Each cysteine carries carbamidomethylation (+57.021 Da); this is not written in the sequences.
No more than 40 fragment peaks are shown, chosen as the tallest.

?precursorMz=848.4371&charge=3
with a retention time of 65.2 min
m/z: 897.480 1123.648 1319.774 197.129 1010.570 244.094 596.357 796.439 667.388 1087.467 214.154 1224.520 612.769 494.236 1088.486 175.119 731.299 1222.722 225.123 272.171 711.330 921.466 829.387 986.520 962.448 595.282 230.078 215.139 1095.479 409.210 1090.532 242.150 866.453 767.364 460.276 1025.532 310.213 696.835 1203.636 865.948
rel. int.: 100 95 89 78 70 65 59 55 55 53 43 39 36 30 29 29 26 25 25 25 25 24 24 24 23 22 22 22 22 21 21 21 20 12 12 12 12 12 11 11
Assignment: DQLHTFSEEHPVLLTEAPLNPR (0.99)
Modified residues: none; Elemental formula: C113H175N31O36; Calculated monoisotopic mass: 2542.2816 Da; Backbone bonds with an ion: 15 of 21; From protein: Uncharacterized protein (DPMN_165466, A0A9D4EWX0); Residues: 97-118; Stretches of unproven order: D1-Q2, L3-H4, F6-S7, P18-N20
Explained peaks:
  897.48 y8+
  1123.65 y10+
  1319.77 y12+
  197.13 internal-PV
  1010.57 y9+
  244.09 b2+
  596.36 y5+
  796.44 y7+
  667.39 y6+
  1087.47 b9+
  214.15 internal-QL-CO
  1224.52 b10+
  612.77 b10++
  494.24 b4+
  175.12 y1+
  1222.72 y11+
  272.17 y2+
  829.39 b7+
  595.28 b5+
  215.14 internal-LT
  242.15 internal-QL
  767.36 b13++
  1025.53 y18++
  310.21 internal-PVL

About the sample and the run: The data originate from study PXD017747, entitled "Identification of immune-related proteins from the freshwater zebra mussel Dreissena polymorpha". Derived from Dreissena polymorpha. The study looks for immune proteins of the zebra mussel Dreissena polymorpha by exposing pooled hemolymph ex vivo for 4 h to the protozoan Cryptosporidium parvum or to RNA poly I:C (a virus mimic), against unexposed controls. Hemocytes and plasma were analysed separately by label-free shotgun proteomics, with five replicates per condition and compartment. The sample was digested using trypsin. The instrument was Q Exactive HF.